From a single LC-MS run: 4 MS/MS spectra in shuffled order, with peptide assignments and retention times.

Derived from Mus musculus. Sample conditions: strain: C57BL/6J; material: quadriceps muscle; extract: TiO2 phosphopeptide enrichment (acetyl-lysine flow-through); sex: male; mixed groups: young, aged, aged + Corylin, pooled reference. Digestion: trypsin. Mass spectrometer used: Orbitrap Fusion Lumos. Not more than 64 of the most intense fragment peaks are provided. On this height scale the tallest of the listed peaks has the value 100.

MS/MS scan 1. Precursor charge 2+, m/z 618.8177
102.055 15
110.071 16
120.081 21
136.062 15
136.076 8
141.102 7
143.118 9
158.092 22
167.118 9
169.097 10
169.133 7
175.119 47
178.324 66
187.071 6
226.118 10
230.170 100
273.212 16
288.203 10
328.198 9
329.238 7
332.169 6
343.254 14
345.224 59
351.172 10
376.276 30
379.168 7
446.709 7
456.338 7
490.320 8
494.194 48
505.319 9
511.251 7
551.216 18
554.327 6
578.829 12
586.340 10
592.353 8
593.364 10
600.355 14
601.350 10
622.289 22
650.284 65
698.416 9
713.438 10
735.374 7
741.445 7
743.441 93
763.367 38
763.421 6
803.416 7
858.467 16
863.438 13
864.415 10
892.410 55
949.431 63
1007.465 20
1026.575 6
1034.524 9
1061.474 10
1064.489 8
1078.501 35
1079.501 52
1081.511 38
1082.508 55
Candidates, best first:
1. [TMT6plex]-C[Methylthio]N[Deamidated]GVLEGIR (confidence 0.99)
Interpreted peaks: 175.119 y1; 288.203 y2; 345.224 y3; 743.441 y7; 858.467 y8; 379.168 b1; 494.194 b2; 551.216 b3; 650.284 b4; 763.367 b5; 892.410 b6; 949.431 b7; 158.092 y1-NH3; 328.198 y3-NH3; 351.172 a1; 622.289 a4; 735.374 a5; 864.415 a6; 187.071 internal EG; 102.055 imm. E; 230.170 intact tag
Recorded at 63.2 min

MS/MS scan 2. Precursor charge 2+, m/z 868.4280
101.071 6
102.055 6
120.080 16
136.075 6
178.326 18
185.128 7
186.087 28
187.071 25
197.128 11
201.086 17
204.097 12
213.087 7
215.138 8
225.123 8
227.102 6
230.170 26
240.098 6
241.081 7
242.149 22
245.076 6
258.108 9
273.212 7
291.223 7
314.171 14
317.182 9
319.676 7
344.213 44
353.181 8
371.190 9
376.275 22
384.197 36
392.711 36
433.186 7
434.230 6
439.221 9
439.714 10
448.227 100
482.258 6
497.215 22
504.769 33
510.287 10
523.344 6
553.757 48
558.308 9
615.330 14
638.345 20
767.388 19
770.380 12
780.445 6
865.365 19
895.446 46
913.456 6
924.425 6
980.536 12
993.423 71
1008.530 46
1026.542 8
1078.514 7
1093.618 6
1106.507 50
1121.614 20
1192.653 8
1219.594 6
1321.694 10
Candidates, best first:
1. [TMT6plex]-NPS[Phospho]QEQLIAELQG (confidence 0.99)
Interpreted peaks: 204.097 y2; 317.182 y3; 344.213 b1; 865.365 b5; 993.423 b6; 1106.507 b7; 1219.594 b8; 186.087 y2-H2O; 187.071 y2-NH3; 510.287 b3-H3PO4; 638.345 b4-H3PO4; 767.388 b5-H3PO4; 895.446 b6-H3PO4; 1008.530 b7-H3PO4; 1121.614 b8-H3PO4; 1192.653 b9-H3PO4; 1321.694 b10-H3PO4; 1078.514 a7; 314.171 internal IAE; 353.181 internal EQL-H2O; 371.190 internal EQL; 101.071 imm. Q; 102.055 imm. E; 230.170 intact tag
Recorded at 62.5 min

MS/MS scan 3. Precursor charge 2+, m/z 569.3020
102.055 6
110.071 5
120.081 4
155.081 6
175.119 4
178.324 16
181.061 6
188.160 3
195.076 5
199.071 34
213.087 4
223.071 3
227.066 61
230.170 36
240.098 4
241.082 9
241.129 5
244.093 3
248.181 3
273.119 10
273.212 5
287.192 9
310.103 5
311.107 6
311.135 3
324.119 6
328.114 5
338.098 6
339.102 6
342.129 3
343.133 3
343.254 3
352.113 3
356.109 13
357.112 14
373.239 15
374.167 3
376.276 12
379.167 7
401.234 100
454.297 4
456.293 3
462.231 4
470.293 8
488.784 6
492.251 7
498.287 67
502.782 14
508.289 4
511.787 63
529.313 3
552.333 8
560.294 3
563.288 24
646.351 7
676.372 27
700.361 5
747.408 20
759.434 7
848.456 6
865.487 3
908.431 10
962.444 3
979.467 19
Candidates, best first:
1. [TMT6plex]-C[Methylthio]LALATRD (confidence 0.99)
Interpreted peaks: 462.231 y4; 646.351 y6; 759.434 y7; 379.167 b1; 492.251 b2; 563.288 b3; 676.372 b4; 747.408 b5; 848.456 b6; 502.782 b7++; 273.119 y2-NH3; 374.167 y3-NH3; 560.294 precursor-H2O++; 230.170 intact tag
Recorded at 54.8 min

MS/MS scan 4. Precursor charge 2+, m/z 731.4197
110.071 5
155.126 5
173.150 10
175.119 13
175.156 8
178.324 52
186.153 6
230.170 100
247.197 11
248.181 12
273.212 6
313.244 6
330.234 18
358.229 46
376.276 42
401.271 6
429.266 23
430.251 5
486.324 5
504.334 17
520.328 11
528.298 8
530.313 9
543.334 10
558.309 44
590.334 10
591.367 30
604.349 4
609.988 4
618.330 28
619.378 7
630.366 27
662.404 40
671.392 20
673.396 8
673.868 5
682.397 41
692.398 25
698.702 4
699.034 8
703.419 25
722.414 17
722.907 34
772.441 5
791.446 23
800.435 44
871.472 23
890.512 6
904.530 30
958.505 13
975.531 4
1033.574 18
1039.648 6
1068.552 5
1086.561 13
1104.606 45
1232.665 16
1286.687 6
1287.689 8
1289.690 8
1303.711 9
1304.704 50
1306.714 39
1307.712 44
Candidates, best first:
1. [TMT6plex]-QAELEASQK[TMT6plex] (confidence 0.99)
Interpreted peaks: 376.276 y1; 504.334 y2; 591.367 y3; 662.404 y4; 791.446 y5; 904.530 y6; 1033.574 y7; 1104.606 y8; 358.229 b1; 429.266 b2; 558.309 b3; 671.392 b4; 800.435 b5; 871.472 b6; 958.505 b7; 1086.561 b8; 486.324 y2-H2O; 1068.552 b8-H2O; 330.234 a1; 401.271 a2; 530.313 a3; 772.441 a5; 722.414 precursor-H2O++; 722.907 precursor-NH3++; 230.170 intact tag
Recorded at 28.8 min